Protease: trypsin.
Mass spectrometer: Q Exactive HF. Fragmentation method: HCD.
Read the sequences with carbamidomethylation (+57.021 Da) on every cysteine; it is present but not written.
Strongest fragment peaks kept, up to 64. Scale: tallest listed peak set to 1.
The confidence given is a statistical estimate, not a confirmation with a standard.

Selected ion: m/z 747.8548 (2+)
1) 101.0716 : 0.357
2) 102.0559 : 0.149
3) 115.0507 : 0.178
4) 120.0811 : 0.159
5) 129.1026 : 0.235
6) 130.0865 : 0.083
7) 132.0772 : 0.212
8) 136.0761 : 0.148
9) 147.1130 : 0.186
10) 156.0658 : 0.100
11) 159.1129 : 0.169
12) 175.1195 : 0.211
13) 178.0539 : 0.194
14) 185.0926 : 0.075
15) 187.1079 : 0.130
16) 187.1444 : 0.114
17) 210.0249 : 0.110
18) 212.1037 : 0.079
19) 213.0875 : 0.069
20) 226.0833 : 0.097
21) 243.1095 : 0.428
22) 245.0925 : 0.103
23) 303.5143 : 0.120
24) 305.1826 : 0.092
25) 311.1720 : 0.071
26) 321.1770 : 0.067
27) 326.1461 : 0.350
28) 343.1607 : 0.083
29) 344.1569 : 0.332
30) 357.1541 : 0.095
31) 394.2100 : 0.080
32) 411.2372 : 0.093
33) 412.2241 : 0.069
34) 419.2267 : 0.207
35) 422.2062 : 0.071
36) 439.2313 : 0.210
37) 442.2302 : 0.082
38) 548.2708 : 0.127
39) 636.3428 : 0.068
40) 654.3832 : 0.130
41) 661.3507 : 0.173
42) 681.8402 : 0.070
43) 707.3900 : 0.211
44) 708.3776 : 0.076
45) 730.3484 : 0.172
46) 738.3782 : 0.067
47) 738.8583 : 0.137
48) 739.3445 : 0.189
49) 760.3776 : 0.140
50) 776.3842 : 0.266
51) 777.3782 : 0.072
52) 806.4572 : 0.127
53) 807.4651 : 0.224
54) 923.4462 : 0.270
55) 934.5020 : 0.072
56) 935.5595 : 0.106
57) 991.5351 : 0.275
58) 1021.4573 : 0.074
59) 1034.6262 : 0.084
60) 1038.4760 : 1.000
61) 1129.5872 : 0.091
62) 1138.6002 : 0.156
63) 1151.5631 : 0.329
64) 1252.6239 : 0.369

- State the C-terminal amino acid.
  Lysine [K].

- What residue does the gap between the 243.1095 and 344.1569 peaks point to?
  The observed gap, 101.0474, agrees with the residue mass of threonine (T), 101.0477.

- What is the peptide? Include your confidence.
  {"GGQTIDFDLENGTK": 0.90}

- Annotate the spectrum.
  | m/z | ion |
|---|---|
| 147.1130 | y1 |
| 305.1826 | y3 |
| 419.2267 | y4 |
| 548.2708 | y5 |
| 661.3507 | y6 |
| 776.3842 | y7 |
| 923.4462 | y8 |
| 1038.4760 | y9 |
| 1151.5631 | y10 |
| 1252.6239 | y11 |
| 115.0507 | b2 |
| 243.1095 | b3 |
| 344.1569 | b4 |
| 129.1026 | y1-H2O |
| 130.0865 | y1-NH3 |
| 1021.4573 | y9-NH3 |
| 681.8402 | y12-H2O²⁺ |
| 226.0833 | b3-NH3 |
| 326.1461 | b4-H2O |
| 439.2313 | b5-H2O |
| 738.8583 | p-H2O²⁺ |
| 739.3445 | p-NH3²⁺ |
| 101.0716 | immonium Q |
| 102.0559 | immonium E |
| 120.0811 | immonium F |

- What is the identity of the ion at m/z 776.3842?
  The peak at m/z 776.3842 comes from y7, that is, the last 7 residues (DLENGTK), charge 1+.

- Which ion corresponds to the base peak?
  The identity of the m/z 1038.4760 peak is y9: the last 9 residues (DFDLENGTK), charge 1+.